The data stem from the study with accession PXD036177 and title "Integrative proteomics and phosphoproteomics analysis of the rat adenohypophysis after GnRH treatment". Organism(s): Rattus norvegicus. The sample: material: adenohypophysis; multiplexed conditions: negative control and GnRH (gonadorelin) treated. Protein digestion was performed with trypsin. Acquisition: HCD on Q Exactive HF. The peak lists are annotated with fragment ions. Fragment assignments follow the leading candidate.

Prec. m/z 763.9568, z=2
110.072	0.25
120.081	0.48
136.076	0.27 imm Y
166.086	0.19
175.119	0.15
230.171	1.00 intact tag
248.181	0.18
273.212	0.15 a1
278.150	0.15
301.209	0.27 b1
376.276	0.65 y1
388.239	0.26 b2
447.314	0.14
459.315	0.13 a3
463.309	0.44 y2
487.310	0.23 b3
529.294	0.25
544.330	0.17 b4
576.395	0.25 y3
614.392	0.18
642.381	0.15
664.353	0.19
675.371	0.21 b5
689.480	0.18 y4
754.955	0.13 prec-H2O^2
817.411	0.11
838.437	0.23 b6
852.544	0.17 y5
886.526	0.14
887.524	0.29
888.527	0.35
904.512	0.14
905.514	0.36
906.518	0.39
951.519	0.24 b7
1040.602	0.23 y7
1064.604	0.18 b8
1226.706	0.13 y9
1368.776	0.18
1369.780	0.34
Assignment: [TMT6plex]-ASVGMYLISK[TMT6plex]
Confidence: high, 99%
Modified residues: a TMT 6/10/11-plex tag on the N-terminus and a TMT 6/10/11-plex tag on K10 | Formula: C64[13C]8H121N13[15N]2O18S | Monoisotopic mass: 1525.8944 Da | Matched intensity: 54% | Backbone bonds with an ion: 9 of 9 | Taxon: Rattus norvegicus | Precursor neutral mass: 1525.899 Da | Stretches of unproven order: none